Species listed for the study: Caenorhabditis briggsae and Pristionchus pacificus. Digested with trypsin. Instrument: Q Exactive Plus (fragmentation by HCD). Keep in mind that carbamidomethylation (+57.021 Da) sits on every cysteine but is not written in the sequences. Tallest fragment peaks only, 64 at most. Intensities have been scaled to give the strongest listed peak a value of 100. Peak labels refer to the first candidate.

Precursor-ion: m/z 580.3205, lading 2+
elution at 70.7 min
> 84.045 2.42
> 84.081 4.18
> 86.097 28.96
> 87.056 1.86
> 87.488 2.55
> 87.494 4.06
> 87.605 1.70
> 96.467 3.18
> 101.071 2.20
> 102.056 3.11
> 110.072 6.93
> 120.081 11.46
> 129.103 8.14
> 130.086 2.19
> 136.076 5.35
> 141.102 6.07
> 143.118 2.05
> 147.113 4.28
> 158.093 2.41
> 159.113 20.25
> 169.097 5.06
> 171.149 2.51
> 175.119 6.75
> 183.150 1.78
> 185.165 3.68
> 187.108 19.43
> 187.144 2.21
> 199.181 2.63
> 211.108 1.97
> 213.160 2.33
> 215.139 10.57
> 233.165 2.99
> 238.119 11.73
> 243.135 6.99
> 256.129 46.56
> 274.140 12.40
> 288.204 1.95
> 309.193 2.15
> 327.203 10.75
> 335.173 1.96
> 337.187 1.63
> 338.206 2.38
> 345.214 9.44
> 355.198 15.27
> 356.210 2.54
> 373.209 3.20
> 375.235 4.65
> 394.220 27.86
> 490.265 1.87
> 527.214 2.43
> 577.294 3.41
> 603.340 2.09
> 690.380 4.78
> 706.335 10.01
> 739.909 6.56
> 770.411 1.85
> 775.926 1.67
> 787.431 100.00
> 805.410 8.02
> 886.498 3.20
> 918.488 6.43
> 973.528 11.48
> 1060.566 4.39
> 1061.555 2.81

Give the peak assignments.
175.12: y1 +R
288.20: y2 +L
375.24: y3 +S
490.27: y4 +D
690.38: y6 +SL
787.43: y7 +P
394.22: y7^2
886.50: y8 +V
973.53: y9 +S
1060.57: y10 +S
187.11: b2 +VS
274.14: b3 +S
373.21: b4 +V
158.09: y1-NH3
770.41: y7-NH3
169.10: b2-H2O
256.13: b3-H2O
355.20: b4-H2O
159.11: a2
345.21: a4
86.10: immonium L/I

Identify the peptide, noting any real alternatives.
1. VSSVPSLDSLR [almost certain]

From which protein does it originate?
Tag-18 (WBGene00097050, A0A2A6BDI6, Pristionchus pacificus), residues 34 to 44.

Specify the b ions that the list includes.
b2, b3 and b4.

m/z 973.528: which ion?
What appears at m/z 973.528 is y9, namely the last 9 residues (SVPSLDSLR), charge 1+.